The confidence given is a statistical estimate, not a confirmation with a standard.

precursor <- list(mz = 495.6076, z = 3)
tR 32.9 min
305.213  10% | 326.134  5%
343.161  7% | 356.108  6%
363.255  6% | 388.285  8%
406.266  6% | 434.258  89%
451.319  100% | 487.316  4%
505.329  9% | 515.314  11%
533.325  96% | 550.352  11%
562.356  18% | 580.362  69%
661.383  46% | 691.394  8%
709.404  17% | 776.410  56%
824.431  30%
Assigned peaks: y1 +K(+304.21) 451.32, y2 +E 580.36, y3 +E 709.40, y4 +D 824.43, b1 +(+304.21)-E 434.26, b2 +V 533.33, b3 +Q 661.38, b4 +D 776.41, y2-H2O 562.36, y3-H2O 691.39, b2-H2O 515.31, a1 406.27, a2 505.33, internal VQD 343.16, whole tag 305.21
Assignment: (+304.21)-EVQDEEK(+304.21) 0.99
Error: -0.4 ppm
Explained intensity: 93%
Backbone bonds with an ion: 6 of 6
Protein match: NAD(P)H dehydrogenase [quinone] 1 (NQO1, P15559)
Location: 242-248
Organism: Homo sapiens
Observed mass: 1483.801 Da

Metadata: Organism: Homo sapiens. Recorded for this sample: run type: fraction series; extract: whole proteome (no phospho-enrichment); tmt channels: vehicle (DMSO) or ALK inhibitor (AL1), monoculture or coculture with fibroblasts, 4 replicates each; fraction: 03. The proteins had been digested by trypsin. The measurements were made on Q Exactive.